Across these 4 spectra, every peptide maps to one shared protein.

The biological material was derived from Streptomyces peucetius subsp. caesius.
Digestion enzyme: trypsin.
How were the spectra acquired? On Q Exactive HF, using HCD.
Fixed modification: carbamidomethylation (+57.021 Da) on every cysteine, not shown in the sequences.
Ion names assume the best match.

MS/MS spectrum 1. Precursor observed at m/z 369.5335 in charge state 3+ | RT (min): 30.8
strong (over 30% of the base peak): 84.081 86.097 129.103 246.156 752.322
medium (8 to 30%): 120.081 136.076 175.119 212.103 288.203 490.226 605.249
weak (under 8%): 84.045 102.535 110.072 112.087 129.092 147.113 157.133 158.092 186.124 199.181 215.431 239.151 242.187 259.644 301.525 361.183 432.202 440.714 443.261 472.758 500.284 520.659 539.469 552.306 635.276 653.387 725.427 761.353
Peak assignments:
  86.10 Imm-L/I
  246.16 y2
  752.32 y6
  84.08 Imm-K-NH3
  120.08 Imm-F
  175.12 y1
  490.23 y4
  605.25 y5
  440.71 y7^2
  361.18 y3
  242.19 internal-LK
  199.18 a2
  158.09 y1-NH3
  112.09 Imm-R-NH3
  432.20 y7-NH3^2
  84.05 Imm-E-H2O
Best match: ILKFDEDAR - 0.99

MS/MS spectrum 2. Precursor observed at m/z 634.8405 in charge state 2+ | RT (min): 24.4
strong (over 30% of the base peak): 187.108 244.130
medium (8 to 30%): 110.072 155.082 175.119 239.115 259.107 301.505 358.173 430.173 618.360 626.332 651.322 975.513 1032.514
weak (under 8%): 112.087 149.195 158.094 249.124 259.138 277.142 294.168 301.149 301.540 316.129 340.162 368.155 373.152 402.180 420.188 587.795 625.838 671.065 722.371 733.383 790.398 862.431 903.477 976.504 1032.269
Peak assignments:
  618.36 y6
  651.32 b5
  175.12 y1
  110.07 Imm-H
  975.51 y9
  626.33 p-NH3^2
  277.14 b2-NH3
  625.84 p-H2O^2
  733.38 y7
  112.09 Imm-R-NH3
  862.43 y8
  294.17 b2
  259.14 y2-NH3
  158.09 y1-NH3
Best match: HRLEDAISATR - 0.99

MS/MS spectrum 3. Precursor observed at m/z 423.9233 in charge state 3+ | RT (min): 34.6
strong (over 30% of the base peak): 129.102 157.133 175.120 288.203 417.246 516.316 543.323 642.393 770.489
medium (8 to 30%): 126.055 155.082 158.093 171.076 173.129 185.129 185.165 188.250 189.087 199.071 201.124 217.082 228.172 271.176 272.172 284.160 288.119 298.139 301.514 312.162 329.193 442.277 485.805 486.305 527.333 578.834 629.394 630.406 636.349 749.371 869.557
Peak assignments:
  642.39 y6
  543.32 y5
  770.49 y7
  157.13 a2
  175.12 y1
  173.13 internal-TV-CO
  185.13 b2
  329.19 y3
  189.09 internal-DT-CO
  199.07 internal-DT-H2O
  578.83 y11^2
  217.08 internal-DT
  442.28 y4
  288.12 internal-ADT
  228.17 internal-VK
  158.09 y1-NH3
  312.16 y3-NH3
  486.31 y9^2 isotope
  272.17 y2
  155.08 internal-GP
  201.12 internal-TV
  869.56 y8
  485.81 y9^2
Best match: LADTVKVTIGPR - 0.99

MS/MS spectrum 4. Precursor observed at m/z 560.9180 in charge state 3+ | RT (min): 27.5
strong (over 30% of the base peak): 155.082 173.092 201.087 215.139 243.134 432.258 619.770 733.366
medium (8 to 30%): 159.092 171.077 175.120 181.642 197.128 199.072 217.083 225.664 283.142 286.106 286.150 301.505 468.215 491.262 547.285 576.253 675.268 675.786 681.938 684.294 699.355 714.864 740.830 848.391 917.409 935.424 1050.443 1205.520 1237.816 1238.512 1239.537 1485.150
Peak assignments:
  173.09 a2
  201.09 b2
  215.14 internal-EI-CO
  243.13 internal-EI
  619.77 y10^2
  733.37 y5
  432.26 y3
  935.42 y7
  1050.44 y8
  684.29 y11^2
  468.22 y7^2
  576.25 y9^2
  675.79 y11-NH3^2
  848.39 y6
  740.83 y12^2
  199.07 internal-ES-H2O
  217.08 internal-ES
  547.29 y4
  917.41 y7-H2O
  159.09 Imm-W
  286.15 internal-RE
Best match: AEIESTDSDWDREK - 0.99

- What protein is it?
  Chaperonin GroEL (groL, A0ABY6IDB0).

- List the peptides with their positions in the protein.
  ILKFDEDAR (4-12), LADTVKVTIGPR (22-33), AEIESTDSDWDREK (351-364), HRLEDAISATR (394-404).

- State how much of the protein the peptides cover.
  Sequence coverage is 8% (46 of 542 residues).